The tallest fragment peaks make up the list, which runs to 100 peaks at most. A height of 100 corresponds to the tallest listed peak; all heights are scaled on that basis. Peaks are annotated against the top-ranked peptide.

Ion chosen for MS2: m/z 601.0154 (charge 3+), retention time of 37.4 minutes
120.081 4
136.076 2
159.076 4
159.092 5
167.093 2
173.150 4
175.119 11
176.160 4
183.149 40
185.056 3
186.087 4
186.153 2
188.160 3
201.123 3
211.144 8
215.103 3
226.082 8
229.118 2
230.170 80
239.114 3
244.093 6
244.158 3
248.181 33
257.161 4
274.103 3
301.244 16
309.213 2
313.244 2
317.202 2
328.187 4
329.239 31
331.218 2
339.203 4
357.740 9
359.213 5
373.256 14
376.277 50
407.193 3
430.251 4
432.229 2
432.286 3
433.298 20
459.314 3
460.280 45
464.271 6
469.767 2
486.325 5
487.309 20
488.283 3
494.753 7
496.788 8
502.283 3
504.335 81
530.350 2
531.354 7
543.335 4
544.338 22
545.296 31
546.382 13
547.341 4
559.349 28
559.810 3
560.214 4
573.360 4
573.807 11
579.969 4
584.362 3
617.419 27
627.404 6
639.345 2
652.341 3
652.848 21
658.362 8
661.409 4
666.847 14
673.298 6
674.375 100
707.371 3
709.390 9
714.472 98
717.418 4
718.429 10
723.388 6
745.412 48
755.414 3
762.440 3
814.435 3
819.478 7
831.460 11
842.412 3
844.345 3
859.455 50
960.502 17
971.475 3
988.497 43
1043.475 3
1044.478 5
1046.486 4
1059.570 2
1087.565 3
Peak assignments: y1 376.277, y2 504.335, y3 617.419, y3²⁺ 309.213, y4 714.472, y4²⁺ 357.740, b1 329.239, b2 460.280, b3 559.349, b4 674.375, b5 745.412, b6 859.455, b7 988.497, b8 1087.565, y2-H2O 486.325, y2-NH3 487.309, y2-NH3²⁺ 244.158, b7-NH3 971.475, a1 301.244, a2 432.286, a3 531.354, a5 717.418, a6 831.460, a7 960.502, a8 1059.570, int(PI-CO) 183.149, int(AN) 186.087, int(EV-CO) 201.123, int(PI) 211.144, int(VD) 215.103, int(NE-H2O) 226.082, int(EV) 229.118, int(NE) 244.093, int(PIQ) 339.203, intact tag 230.170
Potential peptides:
1. [TMT6plex]-VMVDANEVPIQK[TMT6plex]: 99%
Modified residues: a TMT 6/10/11-plex tag on the N-terminus and a TMT 6/10/11-plex tag on K12; Formula: C74[13C]8H139N17[15N]2O23S; Calculated mass: 1800.0221 Da; Intensity explained: 68%; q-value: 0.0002; From protein: Glycine amidinotransferase, mitochondrial (Gatm, P50442); Protein's organism: Rattus norvegicus; Observed mass: 1800.024 Da; Order not shown by the fragments: none

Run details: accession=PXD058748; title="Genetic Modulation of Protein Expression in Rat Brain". Source organism: Rattus norvegicus. Experimental condition: material: whole brain. Proteins were subjected to digestion with trypsin. Measured on Orbitrap Fusion (HCD).